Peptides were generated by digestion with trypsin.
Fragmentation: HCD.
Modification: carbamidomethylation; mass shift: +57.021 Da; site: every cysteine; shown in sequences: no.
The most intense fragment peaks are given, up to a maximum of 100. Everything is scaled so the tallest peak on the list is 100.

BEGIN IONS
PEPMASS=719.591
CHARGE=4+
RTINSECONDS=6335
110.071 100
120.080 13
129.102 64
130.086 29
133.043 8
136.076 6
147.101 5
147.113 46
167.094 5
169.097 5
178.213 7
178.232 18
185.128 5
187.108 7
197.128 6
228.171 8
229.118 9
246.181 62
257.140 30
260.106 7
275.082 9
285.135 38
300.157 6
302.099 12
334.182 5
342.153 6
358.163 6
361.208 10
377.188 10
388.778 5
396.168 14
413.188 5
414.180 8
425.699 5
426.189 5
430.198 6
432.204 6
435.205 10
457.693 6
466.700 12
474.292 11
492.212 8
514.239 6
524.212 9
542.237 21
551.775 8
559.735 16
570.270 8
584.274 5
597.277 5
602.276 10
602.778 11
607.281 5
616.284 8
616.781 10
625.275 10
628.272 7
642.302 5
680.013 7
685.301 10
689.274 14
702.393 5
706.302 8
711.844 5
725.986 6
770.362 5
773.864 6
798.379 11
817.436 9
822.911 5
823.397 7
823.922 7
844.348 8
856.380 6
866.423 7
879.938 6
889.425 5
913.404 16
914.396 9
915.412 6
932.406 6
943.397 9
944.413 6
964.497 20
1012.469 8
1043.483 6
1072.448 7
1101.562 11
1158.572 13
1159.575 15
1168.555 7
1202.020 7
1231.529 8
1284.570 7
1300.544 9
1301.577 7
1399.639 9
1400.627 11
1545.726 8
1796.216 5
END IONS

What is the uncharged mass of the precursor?
2874.335 Da, from (m/z − 1.00728) × 4.

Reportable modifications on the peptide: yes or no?
The answer is yes: oxidation on M5.

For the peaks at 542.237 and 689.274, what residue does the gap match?
The residue matching the gap of 147.037 is methionine (M) with oxidation, residue mass 147.035.

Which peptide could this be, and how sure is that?
HFEQM[Oxidation]KDDAIVCNIGHFDVEIDVK (firm)

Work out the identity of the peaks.
y1+: 147.113
y2+: 246.181
y3+: 361.208
y4+: 474.292
y6+: 702.393
y7+: 817.436
y8+: 964.497
y9+: 1101.562
y10+: 1158.572
y13+: 1545.726
y14++: 822.911
b2+: 285.135
b3+: 414.180
b4+: 542.237
b5+: 689.274
b7+: 932.406
b7++: 466.700
b8++: 524.212
b9++: 559.735
b10+: 1231.529
b10++: 616.284
y1-H2O+: 129.102
y1-NH3+: 130.086
y2-H2O+: 228.171
b3-H2O+: 396.168
b5-CH4SO+: 625.275
b7-H2O+: 914.396
b7-H2O++: 457.693
a2+: 257.140
a4+: 514.239
int AI: 185.128
int VE: 229.118
int VC: 260.106
int CN: 275.082
int DAI: 300.157
int DDA: 302.099
int GHF: 342.153
int EID: 358.163
imm H: 110.071
imm F: 120.080
imm C(cam): 133.043
b10++ isotope: 616.781
y10+ isotope: 1159.575

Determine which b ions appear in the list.
b2, b3, b4, b5, b7, b8, b9 and b10.

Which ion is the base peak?
Assignment for m/z 110.071: imm H, i.e. the immonium ion of histidine.

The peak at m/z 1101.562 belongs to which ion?
The ion at m/z 1101.562 is y9+, corresponding to the last 9 residues (HFDVEIDVK), charge 1+.

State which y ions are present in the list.
y1, y2, y3, y4, y6, y7, y8, y9, y10, y13 and y14.